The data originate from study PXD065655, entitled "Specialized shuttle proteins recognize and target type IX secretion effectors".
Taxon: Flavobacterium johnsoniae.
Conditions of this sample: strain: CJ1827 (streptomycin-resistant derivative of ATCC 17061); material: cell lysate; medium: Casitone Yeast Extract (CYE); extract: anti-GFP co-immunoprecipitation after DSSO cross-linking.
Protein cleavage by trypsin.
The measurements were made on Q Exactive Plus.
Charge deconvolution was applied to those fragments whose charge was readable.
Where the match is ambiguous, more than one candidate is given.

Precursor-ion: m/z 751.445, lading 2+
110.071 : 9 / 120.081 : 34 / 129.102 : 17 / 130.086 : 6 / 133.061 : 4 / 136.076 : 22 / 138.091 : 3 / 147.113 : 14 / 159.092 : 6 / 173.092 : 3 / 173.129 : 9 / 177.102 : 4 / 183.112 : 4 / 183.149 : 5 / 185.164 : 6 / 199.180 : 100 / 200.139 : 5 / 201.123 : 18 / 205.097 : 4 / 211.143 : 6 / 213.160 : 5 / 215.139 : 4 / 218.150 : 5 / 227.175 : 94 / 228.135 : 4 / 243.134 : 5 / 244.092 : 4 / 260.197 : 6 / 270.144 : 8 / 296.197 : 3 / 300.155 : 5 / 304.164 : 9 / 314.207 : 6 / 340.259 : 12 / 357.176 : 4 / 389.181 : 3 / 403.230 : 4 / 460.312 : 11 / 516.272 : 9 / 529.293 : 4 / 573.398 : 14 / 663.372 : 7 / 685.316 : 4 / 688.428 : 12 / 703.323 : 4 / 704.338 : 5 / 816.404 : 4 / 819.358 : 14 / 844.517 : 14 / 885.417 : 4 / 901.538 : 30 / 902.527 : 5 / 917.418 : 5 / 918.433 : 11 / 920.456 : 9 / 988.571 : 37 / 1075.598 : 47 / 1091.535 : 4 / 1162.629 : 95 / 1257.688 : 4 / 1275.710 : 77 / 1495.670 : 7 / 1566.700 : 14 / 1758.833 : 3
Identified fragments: 147.113 y1 +K; 260.197 y2 +L; 460.312 y4 +SL; 573.398 y5 +L; 688.428 y6 +D; 844.517 y8 +GV; 901.538 y9 +G; 988.571 y10 +S; 1075.598 y11 +S; 1162.629 y12 +S; 1275.710 y13 +L; 227.175 b2 +LI; 340.259 b3 +L; 129.102 y1-18; 130.086 y1-17; 529.293 y11-18^2; 199.180 a2; 173.129 internal LS-28; 183.112 internal LS-18; 201.123 internal LS; 296.197 internal ILS-18; 314.207 internal ILS
Peptide matches: {"LILSSSGGVDLSLLK": 0.99}
Molecular formula: C67H120N16O22; Theoretical neutral mass: 1500.8763 Da; Bonds covered: 11 of 14; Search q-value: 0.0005